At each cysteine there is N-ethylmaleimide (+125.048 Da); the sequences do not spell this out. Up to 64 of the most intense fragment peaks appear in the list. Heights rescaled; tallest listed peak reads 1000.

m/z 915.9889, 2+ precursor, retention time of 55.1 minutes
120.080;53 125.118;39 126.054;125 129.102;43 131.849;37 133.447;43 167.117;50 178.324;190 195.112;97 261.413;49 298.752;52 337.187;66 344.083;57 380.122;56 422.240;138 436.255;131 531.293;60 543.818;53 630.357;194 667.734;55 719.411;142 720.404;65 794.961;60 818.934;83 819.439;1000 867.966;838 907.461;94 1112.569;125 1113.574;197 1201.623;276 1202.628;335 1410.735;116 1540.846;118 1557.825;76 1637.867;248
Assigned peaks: y(3)+ 422.24 | y(6)+ 719.41 | y(11)+ 1201.62 | y(16)++ 818.93 | b(2)+ 195.11 | b(6)+ 531.29 | b(7)+ 630.36 | b(12)+ 1112.57 | y(1)-H2O+ 129.10 | a(2)+ 167.12 | precursor-NH3++ 907.46 | int(PPAA) 337.19 | int(PPAAV) 436.26 | imm(F) 120.08 | y(11)+ M+1 1202.63
Best match: PPPPAAVPGAQEPTVFQK, 90%
Mods: none | Formula: C85H131N21O24 | Calculated monoisotopic mass: 1829.9676 Da | Intensity explained: 35% | Cleavages seen: 5 of 17 | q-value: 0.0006 | Neutral mass: 1829.963 Da

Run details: Species in the dataset: Yarrowia lipolytica and Rhodotorula toruloides. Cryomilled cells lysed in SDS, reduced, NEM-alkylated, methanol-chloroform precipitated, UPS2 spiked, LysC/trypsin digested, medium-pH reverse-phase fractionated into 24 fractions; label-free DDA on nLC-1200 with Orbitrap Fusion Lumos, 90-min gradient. The sample: strain: IFO0880; material: cells; method: label-free data-dependent acquisition, Orbitrap Fusion Lumos. The proteins had been digested by trypsin. Fragmentation method: HCD.